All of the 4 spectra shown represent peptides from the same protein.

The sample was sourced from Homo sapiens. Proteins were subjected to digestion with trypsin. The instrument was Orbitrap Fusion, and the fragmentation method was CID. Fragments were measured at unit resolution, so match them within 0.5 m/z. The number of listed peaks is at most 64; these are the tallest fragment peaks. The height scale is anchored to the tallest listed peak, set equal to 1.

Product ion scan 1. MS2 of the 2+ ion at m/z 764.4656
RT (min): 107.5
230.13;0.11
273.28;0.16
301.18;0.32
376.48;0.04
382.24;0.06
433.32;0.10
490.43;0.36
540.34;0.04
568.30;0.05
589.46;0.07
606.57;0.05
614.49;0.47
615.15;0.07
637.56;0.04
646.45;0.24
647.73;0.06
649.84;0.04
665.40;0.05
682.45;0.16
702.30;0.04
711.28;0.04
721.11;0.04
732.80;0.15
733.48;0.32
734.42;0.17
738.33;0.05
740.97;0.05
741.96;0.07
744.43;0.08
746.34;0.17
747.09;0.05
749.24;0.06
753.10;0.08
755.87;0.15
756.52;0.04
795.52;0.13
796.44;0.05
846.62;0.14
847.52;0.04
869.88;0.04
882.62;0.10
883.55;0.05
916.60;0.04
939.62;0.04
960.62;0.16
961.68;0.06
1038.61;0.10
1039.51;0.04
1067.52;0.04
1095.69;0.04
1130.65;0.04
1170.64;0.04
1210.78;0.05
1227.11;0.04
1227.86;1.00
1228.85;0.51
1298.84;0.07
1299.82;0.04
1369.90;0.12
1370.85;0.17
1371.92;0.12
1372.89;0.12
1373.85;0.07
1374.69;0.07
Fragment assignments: {"y2+ +GK(+229.16)": 433.32, "y3+ +G": 490.43, "y4+ +V": 589.46, "y5+ +G": 646.45, "y6+ +S": 733.48, "y7+ +L": 846.62, "y8+ +N": 960.62, "y10+ +GL": 1130.65, "y11+ +P": 1227.86, "y11++": 614.49, "b1+ +(+229.16)-A": 301.18, "b4+ +PGL": 568.30, "b5+ +N": 682.45, "b6+ +L": 795.52, "b7+ +S": 882.62, "b8+ +G": 939.62, "b9+ +V": 1038.61, "b10+ +G": 1095.69, "y11-NH3+": 1210.78, "b5-NH3+": 665.40, "a1+": 273.28, "a4+": 540.34, "y6+ isotope": 734.42, "b6+ isotope": 796.44, "y7+ isotope": 847.52, "b7+ isotope": 883.55, "y8+ isotope": 961.68, "b9+ isotope": 1039.51, "y11+ isotope": 1228.85}
Possible sequences: {"(+229.16)-APGLNLSGVGGK(+229.16)": "99%"}

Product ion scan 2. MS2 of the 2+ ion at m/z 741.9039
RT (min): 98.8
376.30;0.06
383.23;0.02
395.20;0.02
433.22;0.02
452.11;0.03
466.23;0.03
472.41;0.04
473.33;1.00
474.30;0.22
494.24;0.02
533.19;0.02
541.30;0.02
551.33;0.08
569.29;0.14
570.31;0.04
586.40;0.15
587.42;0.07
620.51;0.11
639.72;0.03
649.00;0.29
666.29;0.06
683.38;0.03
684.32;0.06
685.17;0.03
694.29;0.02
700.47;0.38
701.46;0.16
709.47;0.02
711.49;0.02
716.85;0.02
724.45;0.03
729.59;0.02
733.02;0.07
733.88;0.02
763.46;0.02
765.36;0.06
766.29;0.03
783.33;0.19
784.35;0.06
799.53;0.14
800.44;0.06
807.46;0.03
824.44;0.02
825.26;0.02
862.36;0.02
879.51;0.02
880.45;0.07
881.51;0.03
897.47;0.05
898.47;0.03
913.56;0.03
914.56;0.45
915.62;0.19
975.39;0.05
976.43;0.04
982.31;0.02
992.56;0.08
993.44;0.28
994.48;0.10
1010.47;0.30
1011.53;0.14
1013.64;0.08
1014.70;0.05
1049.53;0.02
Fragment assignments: {"y1+ +K(+229.16)": 376.30, "y2+ +P": 473.33, "y3+ +L": 586.40, "y4+ +N": 700.47, "y5+ +V": 799.53, "y6+ +D": 914.56, "y7+ +V": 1013.64, "y9++ +PE": 620.51, "y10++ +G": 649.00, "b6+": 569.29, "b7+ +D": 684.32, "b8+ +V": 783.33, "b10+ +NL": 1010.47, "y4-NH3+": 683.38, "b5-H2O+": 452.11, "b6-H2O+": 551.33, "b7-H2O+": 666.29, "b8-H2O+": 765.36, "b9-NH3+": 880.45, "b10-H2O+": 992.56, "b10-NH3+": 993.44, "a6+": 541.30, "precursor-H2O++": 733.02, "y2+ isotope": 474.30, "b6+ isotope": 570.31, "y3+ isotope": 587.42, "b7+ isotope": 685.17, "y4+ isotope": 701.46, "b8-H2O+ isotope": 766.29, "b8+ isotope": 784.35, "y5+ isotope": 800.44, "b9-NH3+ isotope": 881.51, "y6+ isotope": 915.62, "b10-NH3+ isotope": 994.48, "b10+ isotope": 1011.53, "y7+ isotope": 1014.70}
Possible sequences: {"GEGPEVDVNLPK(+229.16)": "99%"}

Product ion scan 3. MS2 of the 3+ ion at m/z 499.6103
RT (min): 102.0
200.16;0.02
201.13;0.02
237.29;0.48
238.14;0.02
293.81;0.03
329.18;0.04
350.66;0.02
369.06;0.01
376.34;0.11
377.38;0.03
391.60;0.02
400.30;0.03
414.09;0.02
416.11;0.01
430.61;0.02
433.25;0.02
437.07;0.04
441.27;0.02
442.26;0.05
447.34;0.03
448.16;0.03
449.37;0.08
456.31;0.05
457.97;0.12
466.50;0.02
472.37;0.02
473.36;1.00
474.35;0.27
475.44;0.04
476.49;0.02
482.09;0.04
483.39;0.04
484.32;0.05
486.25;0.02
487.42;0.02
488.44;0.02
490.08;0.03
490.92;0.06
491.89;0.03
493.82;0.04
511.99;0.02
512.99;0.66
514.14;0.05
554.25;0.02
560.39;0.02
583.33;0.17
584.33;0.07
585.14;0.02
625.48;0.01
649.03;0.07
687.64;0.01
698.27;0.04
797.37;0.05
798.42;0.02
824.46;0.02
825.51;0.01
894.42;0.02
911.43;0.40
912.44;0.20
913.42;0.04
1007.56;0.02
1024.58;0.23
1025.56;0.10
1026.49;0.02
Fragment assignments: {"y1+ +K(+229.16)": 376.34, "y2+ +P": 473.36, "y2++": 237.29, "y3++ +L": 293.81, "y5++ +VN": 400.30, "y6++ +D": 457.97, "y10++": 649.03, "b2+ +AE": 201.13, "b5+ +GPE": 484.32, "b6+ +V": 583.33, "b7+ +D": 698.27, "b8+ +V": 797.37, "b9+ +N": 911.43, "b10+ +L": 1024.58, "b10++": 512.99, "b9-H2O++": 447.34, "b10-NH3+": 1007.56, "y1+ isotope": 377.38, "y2+ isotope": 474.35, "b6+ isotope": 584.33, "b8+ isotope": 798.42, "b9+ isotope": 912.44, "b10+ isotope": 1025.56}
Possible sequences: {"AEGPEVDVNLPK(+229.16)": "99%"}

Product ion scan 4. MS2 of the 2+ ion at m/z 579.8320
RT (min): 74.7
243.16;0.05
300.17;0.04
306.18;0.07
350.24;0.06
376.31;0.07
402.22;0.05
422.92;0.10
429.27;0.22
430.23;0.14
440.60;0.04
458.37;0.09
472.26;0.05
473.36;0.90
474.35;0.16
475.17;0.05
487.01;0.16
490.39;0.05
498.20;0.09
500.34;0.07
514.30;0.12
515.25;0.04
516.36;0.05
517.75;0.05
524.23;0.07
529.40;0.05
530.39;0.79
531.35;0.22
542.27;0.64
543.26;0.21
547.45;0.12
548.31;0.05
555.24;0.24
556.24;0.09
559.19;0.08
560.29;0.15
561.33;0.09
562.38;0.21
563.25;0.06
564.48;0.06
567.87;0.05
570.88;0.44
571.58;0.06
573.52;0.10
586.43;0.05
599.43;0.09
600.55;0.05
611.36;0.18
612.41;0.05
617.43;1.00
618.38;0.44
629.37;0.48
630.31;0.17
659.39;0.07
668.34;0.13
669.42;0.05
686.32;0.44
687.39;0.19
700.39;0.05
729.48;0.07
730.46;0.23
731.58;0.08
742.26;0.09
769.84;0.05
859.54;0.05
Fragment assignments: {"y1+ +K(+229.16)": 376.31, "y2+ +P": 473.36, "y3+ +G": 530.39, "y4+ +S": 617.43, "y5+ +I": 730.46, "y6+ +E": 859.54, "y7++ +I": 487.01, "b3+ +ADI": 300.17, "b4+ +E": 429.27, "b5+ +I": 542.27, "b6+ +S": 629.37, "b7+ +G": 686.32, "y4-H2O+": 599.43, "b5-H2O+": 524.23, "b6-H2O+": 611.36, "b7-H2O+": 668.34, "a5+": 514.30, "precursor-H2O++": 570.88, "y2+ isotope": 474.35, "y3+ isotope": 531.35, "b5+ isotope": 543.26, "y4-H2O+ isotope": 600.55, "b6-H2O+ isotope": 612.41, "y4+ isotope": 618.38, "b6+ isotope": 630.31, "b7-H2O+ isotope": 669.42, "b7+ isotope": 687.39, "y5+ isotope": 731.58}
Possible sequences: {"ADIEISGPK(+229.16)": "99%"}

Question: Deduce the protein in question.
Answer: Neuroblast differentiation-associated protein AHNAK (AHNAK, Q09666).